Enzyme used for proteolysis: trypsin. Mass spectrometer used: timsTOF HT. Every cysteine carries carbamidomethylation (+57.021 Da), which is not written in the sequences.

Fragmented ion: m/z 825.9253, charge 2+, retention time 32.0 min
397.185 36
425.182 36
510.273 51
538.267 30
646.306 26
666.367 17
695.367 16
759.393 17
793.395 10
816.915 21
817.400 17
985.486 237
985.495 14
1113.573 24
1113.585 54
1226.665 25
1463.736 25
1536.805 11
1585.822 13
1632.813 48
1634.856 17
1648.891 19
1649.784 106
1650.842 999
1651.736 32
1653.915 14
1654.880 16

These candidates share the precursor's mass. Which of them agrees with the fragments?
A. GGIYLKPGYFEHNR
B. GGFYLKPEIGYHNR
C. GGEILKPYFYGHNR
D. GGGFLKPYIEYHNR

GGFYLKPEIGYHNR, candidate B. b and y ions that find a matching peak: 1 for A, 10 for B, 2 for C and 1 for D.

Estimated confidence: near certain
Peak assignments: 397.185 [a4], 425.182 [b4], 510.273 [a5], 538.267 [b5], 646.306 [y5], 666.367 [b6], 695.367 [y11^2], 759.393 [y6], 816.915 [parent-H2O^2], 985.486 [y8], 1113.585 [y9], 1226.665 [y10], 1536.805 [y12], 1650.842 [parent]